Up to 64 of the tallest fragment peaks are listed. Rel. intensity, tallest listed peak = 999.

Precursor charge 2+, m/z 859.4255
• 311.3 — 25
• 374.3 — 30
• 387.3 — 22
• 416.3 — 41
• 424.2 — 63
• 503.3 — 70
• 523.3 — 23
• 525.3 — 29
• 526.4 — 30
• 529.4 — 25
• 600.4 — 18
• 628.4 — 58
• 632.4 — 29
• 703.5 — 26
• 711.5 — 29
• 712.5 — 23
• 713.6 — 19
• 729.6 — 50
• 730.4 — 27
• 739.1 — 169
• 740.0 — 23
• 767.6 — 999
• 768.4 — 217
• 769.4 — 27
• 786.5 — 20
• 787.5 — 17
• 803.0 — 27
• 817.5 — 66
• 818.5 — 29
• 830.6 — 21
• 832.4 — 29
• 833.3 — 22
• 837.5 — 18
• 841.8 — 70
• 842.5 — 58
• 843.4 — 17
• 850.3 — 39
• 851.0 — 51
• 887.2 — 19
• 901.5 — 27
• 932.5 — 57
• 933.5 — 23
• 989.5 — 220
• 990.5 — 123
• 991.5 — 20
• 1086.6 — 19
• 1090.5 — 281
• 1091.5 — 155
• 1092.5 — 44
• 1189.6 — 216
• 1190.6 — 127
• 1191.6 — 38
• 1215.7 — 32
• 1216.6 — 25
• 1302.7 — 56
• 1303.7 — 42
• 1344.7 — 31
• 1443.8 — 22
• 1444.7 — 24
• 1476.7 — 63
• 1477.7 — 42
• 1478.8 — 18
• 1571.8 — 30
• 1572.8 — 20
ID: LQC[+71.0371]IVTGDNAEEVQK, probability 90%
Elemental formula: C71H120N20O27S
Theoretical neutral mass: 1716.8352 Da
Precursor mass error: +0.7 ppm
Explained intensity: 54%
Cleavages seen: 14 of 14
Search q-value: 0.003
Measured neutral mass: 1716.836 Da
Order not shown by the fragments: none
Fragment ions: y3 = 374.3; y4 = 503.3; y5 = 632.4; y6 = 703.5; y7 = 817.5; y8 = 932.5; y9 = 989.5; y10 = 1090.5; y11 = 1189.6; y12 = 1302.7; y13 = 1476.7; y13²⁺ = 739.1; y14²⁺ = 803.0; b3 = 416.3; b4 = 529.4; b5 = 628.4; b6 = 729.6; b7 = 786.5; b8 = 901.5; b10 = 1086.6; b11 = 1215.7; b12 = 1344.7; b13 = 1443.8; b14 = 1571.8; b6-H2O = 711.5; a5 = 600.4; b6 M+1 = 730.4; y7 M+1 = 818.5; y8 M+1 = 933.5; y9 M+1 = 990.5; y10 M+1 = 1091.5; y11 M+1 = 1190.6; b11 M+1 = 1216.6; y12 M+1 = 1303.7; b13 M+1 = 1444.7; y13 M+1 = 1477.7; b14 M+1 = 1572.8

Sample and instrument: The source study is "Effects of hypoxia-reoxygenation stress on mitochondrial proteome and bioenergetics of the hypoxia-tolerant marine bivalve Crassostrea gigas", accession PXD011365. Sample species: Magallana gigas. Recorded for this sample: material: gill mitochondria; extract: phosphoprotein-enriched mitochondrial proteins. Digestion was done with trypsin. Fragment tolerance: 0.5 m/z.